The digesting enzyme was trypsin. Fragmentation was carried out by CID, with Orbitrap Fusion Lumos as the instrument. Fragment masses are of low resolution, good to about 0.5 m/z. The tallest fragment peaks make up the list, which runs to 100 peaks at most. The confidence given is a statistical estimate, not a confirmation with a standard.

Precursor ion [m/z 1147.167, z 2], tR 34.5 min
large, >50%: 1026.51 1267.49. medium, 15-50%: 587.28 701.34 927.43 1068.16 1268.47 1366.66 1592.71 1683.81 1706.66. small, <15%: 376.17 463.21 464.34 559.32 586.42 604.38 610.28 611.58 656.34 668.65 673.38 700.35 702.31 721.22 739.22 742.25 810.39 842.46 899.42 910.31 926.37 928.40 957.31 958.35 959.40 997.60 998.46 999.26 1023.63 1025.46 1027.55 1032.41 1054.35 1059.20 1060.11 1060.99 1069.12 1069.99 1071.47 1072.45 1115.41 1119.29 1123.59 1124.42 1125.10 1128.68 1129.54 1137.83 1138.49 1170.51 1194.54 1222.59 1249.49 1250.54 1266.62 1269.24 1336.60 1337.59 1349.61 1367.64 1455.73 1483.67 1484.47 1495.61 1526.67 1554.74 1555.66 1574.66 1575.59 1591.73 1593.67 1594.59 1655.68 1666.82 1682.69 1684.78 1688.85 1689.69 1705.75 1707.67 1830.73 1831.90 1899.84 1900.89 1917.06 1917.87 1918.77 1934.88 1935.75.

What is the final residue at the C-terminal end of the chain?
Lysine, i.e. K.

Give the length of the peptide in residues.
It contains 14 residues.

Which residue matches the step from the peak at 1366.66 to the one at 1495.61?
They sit 128.95 apart, and that matches glutamate (E) (residue mass 129.04).

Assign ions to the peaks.
y1 +K(tmt) 376.17; y2 +S 463.21; y3 +F 610.28; y4 +E 739.22; y5 +A 810.39; y6 +F 957.31; y7 +N 1071.47; y9 +PV 1267.49; y10 +V 1366.66; y11 +E 1495.61; y12 +P 1592.71; y13 +N 1706.66; b1 +(tmt)-K(tmt) 587.28; b2 +N 701.34; b4 +PE 927.43; b5 +V 1026.51; b6 +P 1123.59; b7 +V 1222.59; b8 +N 1336.60; b9 +F 1483.67; b10 +A 1554.74; b11 +E 1683.81; b13 +FS 1917.87; y9-H2O 1249.49; y12-H2O 1574.66; y13-NH3 1689.69; b13-H2O 1899.84; a1 559.32; a2 673.38; a4 899.42; a5 998.46; a7 1194.54; y2 13C 464.34; b2 13C 702.31; b4 13C 928.40; y6 13C 958.35; b5 13C 1027.55; y7 13C 1072.45; b6 13C 1124.42; y9 13C 1268.47; b8 13C 1337.59; y10 13C 1367.64; b9 13C 1484.47; b10 13C 1555.66; y12-H2O 13C 1575.59; y12 13C 1593.67; b11 13C 1684.78; y13 13C 1707.67; b13 13C 1918.77

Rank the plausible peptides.
(tmt)-K(tmt)NPEVPVNFAEFSK(tmt)
Match probability: 0.99